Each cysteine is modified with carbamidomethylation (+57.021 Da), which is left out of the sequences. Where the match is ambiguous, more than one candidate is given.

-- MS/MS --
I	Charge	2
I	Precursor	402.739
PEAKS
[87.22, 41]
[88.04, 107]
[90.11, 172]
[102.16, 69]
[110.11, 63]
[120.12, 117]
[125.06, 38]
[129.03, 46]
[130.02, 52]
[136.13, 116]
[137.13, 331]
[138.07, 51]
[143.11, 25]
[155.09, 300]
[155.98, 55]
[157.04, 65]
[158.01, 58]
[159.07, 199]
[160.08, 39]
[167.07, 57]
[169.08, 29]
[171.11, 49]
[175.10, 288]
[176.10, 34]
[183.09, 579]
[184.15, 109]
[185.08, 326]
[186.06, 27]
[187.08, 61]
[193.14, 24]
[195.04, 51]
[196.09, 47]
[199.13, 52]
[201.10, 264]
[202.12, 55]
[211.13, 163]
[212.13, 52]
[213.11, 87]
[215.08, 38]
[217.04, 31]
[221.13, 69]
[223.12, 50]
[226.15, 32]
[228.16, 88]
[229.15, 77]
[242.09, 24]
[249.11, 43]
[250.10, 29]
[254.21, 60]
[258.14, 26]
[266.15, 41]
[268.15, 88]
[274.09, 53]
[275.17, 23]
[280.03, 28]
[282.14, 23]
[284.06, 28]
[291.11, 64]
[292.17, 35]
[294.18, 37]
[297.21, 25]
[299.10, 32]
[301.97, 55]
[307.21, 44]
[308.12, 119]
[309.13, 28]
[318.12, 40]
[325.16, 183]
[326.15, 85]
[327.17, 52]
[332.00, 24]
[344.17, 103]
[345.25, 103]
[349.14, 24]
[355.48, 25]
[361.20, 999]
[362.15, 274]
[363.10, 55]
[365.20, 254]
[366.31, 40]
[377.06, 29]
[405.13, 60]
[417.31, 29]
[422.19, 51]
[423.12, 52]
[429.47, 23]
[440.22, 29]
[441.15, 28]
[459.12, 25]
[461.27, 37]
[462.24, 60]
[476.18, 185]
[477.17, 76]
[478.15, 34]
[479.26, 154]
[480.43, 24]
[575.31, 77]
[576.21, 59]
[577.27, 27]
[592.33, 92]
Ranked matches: {"DPLNPIK[+8.0142]": 0.99}
Mods: a heavy SILAC label on K7 | Molecular formula: C30[13C]6H61N7[15N]2O11 | Calculated mass: 803.4633 Da | Protein match: Inorganic pyrophosphatase (PPA1, Q15181) | Species: Homo sapiens
Peak assignments:
| m/z | ion |
|---|---|
| 155.09 | y1 |
| 268.15 | y2 |
| 365.20 | y3 |
| 479.26 | y4 |
| 592.33 | y5 |
| 345.25 | y6++ |
| 213.11 | b2 |
| 326.15 | b3 |
| 440.22 | b4 |
| 137.13 | y1-H2O |
| 195.04 | b2-H2O |
| 308.12 | b3-H2O |
| 422.19 | b4-H2O |
| 423.12 | b4-NH3 |
| 88.04 | a1 |
| 185.08 | a2 |
| 366.31 | y3 M+1 |
| 480.43 | y4 M+1 |

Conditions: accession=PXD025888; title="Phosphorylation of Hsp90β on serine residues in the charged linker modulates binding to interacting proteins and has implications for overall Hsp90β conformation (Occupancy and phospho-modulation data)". Organism of origin: Homo sapiens. The mass spectrometer was Orbitrap Fusion. Expect fragment mass errors of up to 0.5 m/z.